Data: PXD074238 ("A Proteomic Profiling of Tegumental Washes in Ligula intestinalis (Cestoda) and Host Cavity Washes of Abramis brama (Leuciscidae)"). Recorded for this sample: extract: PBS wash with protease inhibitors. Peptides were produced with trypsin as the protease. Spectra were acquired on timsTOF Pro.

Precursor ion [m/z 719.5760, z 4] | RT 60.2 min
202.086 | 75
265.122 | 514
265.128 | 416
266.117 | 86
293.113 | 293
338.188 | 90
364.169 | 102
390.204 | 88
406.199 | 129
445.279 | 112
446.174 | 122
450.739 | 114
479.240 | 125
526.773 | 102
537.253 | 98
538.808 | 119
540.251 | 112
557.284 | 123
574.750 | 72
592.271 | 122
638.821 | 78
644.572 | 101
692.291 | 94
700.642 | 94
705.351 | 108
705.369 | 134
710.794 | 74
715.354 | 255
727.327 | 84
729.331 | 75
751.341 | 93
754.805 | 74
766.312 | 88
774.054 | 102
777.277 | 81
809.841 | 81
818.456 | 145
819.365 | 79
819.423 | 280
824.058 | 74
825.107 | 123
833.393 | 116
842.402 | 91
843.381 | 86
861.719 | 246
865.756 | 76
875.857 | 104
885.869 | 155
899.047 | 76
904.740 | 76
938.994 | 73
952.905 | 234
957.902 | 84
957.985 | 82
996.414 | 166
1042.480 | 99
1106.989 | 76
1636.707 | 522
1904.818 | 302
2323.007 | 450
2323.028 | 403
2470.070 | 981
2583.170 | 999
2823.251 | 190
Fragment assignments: y4 (557.284); y6 +YV (819.423); y14 (1636.707); y16 +HM (1904.818); y16^2 (952.905); y17^2 +S (996.414); y19^3 +FI (751.341); y20 +A (2323.028); y21 +F (2470.070); y22 +L (2583.170); y22^3 (861.719); y23^3 +E (904.740); b2 +YE (293.113); b3 +L (406.199); y4-NH3 (540.251); y14-H2O^2 (809.841); y15-NH3^2 (875.857); a2 (265.122); internal ELF (390.204)
Proposed sequence: YELFAFISHMGSSTMC(cam)GHYVC(cam)HIK
Match probability: 0.90
Next best: n/a
Elemental formula: C128H187N33O35S4; Monoisotopic mass: 2874.2750 Da; Mass error: -0.0 ppm; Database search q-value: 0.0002; Neutral mass: 2874.275 Da